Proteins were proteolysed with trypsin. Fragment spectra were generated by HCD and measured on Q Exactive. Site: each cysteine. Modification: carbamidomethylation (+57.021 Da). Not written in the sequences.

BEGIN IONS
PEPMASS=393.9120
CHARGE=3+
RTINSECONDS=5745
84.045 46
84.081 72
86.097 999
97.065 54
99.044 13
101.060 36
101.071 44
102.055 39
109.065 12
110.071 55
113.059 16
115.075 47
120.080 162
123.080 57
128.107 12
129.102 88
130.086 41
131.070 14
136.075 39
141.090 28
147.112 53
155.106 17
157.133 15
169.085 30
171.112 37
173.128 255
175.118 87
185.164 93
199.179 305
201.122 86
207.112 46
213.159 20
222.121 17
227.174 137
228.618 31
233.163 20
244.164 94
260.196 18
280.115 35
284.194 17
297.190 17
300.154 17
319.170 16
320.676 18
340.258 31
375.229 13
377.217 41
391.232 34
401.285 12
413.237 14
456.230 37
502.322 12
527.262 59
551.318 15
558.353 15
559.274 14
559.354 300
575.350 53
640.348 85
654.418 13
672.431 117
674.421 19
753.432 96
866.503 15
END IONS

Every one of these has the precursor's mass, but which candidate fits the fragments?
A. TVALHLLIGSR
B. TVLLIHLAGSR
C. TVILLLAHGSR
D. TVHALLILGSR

C, that is, TVILLLAHGSR.

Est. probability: 99%
Assigned peaks:
86.097 immonium L/I
110.071 immonium H
173.128 a2+
175.118 y1+
185.164 internal VI-CO
199.179 internal IL-CO
201.122 b2+
213.159 internal VI
227.174 internal IL
228.618 y4++
319.170 y3+
320.676 y6++
340.258 internal ILL
377.217 y7++
456.230 y4+
527.262 y5+
640.348 y6+
753.432 y7+
866.503 y8+